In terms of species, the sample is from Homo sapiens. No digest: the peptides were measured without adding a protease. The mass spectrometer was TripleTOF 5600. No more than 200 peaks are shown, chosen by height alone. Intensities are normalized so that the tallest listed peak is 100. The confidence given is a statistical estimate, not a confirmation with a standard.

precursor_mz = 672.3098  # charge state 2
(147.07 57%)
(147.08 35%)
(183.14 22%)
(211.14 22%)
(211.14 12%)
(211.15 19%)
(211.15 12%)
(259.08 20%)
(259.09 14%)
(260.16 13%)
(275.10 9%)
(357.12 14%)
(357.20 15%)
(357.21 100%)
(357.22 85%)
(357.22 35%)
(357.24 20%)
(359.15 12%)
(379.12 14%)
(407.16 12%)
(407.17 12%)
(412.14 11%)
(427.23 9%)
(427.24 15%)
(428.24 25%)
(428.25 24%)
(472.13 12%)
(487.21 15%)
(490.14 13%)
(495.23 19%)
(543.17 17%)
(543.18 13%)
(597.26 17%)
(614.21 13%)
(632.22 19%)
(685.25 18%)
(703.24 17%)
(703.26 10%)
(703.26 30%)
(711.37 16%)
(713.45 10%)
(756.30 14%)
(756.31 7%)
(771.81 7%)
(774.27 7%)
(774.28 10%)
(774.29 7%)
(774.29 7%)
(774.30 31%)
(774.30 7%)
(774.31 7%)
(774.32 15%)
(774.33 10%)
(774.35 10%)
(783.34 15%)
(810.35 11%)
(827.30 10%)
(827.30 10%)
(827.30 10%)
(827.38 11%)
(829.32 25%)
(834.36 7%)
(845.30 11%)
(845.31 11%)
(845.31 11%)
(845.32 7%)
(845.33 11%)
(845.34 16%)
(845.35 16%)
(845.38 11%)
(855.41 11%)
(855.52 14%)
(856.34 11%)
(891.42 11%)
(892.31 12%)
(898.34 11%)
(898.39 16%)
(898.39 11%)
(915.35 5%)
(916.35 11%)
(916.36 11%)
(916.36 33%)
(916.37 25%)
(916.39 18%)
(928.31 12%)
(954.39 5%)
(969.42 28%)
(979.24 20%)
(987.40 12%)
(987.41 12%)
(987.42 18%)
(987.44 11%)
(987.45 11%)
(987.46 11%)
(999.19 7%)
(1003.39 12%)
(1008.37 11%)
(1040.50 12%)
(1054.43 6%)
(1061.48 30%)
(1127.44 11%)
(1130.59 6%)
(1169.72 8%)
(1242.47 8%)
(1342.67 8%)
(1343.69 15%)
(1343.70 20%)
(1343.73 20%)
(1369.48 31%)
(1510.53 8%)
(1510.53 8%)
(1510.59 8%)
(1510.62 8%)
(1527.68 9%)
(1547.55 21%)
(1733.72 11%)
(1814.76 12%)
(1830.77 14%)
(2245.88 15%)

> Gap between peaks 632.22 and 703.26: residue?
Peak-to-peak difference 71.04; matches alanine (A), residue mass 71.04.

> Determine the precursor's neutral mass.
M = (m/z − 1.00728) × 2 = 1342.605 Da.

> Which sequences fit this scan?
DGDSDAAAAAAAPLQ [99%]

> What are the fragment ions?
357.21 y3
916.36 b11
774.30 b9
428.25 y4
632.22 b7
685.25 b8-H2O
543.17 b6-H2O
260.16 y2
614.21 b7-H2O
490.14 b5
472.13 b5-H2O
987.40 b12
898.34 b11-H2O
845.33 b10
703.26 b8
827.30 b10-H2O

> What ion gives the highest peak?
The peak at m/z 357.21 is y3: the last 3 residues (PLQ), charge 1+.

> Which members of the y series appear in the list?
y2, y3 and y4.

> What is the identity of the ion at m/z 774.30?
The m/z 774.30 peak is b9, meaning the first 9 residues (DGDSDAAAA), charge 1+.